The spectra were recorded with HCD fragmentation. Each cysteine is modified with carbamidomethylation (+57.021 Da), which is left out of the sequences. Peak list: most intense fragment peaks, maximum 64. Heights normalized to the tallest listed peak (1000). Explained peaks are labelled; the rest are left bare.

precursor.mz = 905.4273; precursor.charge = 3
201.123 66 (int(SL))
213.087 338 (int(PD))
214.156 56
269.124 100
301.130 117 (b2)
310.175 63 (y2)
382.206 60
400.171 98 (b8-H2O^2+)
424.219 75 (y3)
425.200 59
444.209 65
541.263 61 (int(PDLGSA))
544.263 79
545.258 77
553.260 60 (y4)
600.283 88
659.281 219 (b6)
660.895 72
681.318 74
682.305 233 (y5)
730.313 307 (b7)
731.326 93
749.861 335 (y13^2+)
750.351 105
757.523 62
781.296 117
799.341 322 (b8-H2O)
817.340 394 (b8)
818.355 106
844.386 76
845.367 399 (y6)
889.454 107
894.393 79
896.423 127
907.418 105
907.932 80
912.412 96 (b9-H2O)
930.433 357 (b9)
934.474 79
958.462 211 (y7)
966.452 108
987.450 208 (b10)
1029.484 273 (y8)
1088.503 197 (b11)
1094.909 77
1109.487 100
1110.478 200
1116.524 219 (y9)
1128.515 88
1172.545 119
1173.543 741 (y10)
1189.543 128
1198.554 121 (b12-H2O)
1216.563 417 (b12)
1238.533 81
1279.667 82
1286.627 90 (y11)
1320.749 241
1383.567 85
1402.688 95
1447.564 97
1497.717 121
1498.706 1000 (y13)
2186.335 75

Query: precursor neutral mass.
Applying (m/z − 1.00728) × 3 yields 2713.260 Da.

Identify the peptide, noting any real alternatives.
YHGDSVASLGTQPDLGSALYQ(+0.98)ENYK
Assignment confidence: 95%

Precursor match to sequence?
The mass error is +3.4 ppm, as the calculated m/z is 905.4242.

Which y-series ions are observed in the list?
y2, y3, y4, y5, y6, y7, y8, y9, y10, y11 and y13.

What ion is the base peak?
The peak at m/z 1498.706 is the ion y13, which here means the last 13 residues (PDLGSALYQENYK), charge 1+.

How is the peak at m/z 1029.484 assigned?
The peak at m/z 1029.484 belongs to y8, i.e. the last 8 residues (ALYQENYK), charge 1+.